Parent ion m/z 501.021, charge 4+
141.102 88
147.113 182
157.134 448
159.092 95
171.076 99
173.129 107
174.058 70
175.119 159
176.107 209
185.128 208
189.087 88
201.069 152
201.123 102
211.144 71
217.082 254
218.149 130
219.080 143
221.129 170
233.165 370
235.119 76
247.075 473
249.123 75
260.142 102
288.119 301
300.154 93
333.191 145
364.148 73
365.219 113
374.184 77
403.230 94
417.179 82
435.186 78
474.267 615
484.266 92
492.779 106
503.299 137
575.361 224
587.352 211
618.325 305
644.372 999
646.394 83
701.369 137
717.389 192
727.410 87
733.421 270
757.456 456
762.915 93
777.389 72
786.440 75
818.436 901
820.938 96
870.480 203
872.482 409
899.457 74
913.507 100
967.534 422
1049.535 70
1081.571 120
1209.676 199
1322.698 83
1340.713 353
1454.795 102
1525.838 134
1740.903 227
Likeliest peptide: LFTDAIMKNPHSAPLFAK
Estimated probability: 99%
PTMs: none | Elemental formula: C93H145N23O24S | Calculated mass: 2000.0554 Da | Matched intensity: 32% | Bond coverage: 14 of 17 | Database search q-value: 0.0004 | Protein's organism: Nematostella vectensis | Observed mass: 2000.055 Da
Peak annotations: 147.11 is y1; 201.12 is y2-NH3; 218.15 is y2; 233.17 is a2; 288.12 is TDA internal; 300.15 is DAI internal; 364.15 is FTD internal; 365.22 is y3; 374.18 is MKN internal; 435.19 is FTDA internal; 484.27 is y9(2+); 575.36 is y5; 646.39 is y6; 727.41 is y13(2+); 733.42 is y7; 762.92 is y14(2+); 870.48 is y8; 967.53 is y9; 1081.57 is y10; 1209.68 is y11; 1322.70 is y12-H2O; 1340.71 is y12; 1740.90 is y16

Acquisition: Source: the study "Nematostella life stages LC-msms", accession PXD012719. Taxon: Nematostella vectensis. Protease: trypsin. Measurements were performed with Q Exactive as the instrument. Multiply charged fragments may be listed at their singly charged m/z, since the data were charge-deconvoluted.